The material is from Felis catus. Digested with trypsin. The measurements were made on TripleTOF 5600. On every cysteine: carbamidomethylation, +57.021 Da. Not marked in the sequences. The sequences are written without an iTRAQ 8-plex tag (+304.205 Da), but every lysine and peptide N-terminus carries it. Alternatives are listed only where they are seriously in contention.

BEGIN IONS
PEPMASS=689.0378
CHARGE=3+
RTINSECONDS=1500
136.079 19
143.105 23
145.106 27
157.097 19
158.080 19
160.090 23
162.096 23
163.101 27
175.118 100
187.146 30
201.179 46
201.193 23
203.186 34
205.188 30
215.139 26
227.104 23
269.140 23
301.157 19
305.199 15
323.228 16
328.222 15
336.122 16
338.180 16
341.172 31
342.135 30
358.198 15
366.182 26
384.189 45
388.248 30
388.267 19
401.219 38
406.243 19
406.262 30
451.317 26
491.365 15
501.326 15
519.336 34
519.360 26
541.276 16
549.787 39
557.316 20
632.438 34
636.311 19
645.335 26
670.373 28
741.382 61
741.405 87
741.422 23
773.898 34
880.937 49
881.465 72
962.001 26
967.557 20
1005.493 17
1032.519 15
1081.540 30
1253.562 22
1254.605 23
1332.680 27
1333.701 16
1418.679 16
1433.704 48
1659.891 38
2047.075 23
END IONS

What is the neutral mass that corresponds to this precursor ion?
2064.092 Da, found by subtracting 1.00728 from the m/z and multiplying the difference by 3.

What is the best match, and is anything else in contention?
* TIIYGDNSRPSGVPER, probability 0.99

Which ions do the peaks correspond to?
136.079 = Y immonium, 175.118 = y1, 336.122 = int(YGD), 384.189 = y3-NH3, 401.219 = y3, 406.262 = b1, 501.326 = b2-H2O, 519.336 = b2, 541.276 = y10-NH3²⁺, 549.787 = y10²⁺, 632.438 = b3, 741.382 = y7, 773.898 = y14²⁺, 881.465 = b14²⁺, 967.557 = b6, 1081.540 = y10-NH3, 1253.562 = y12-NH3, 1433.704 = y13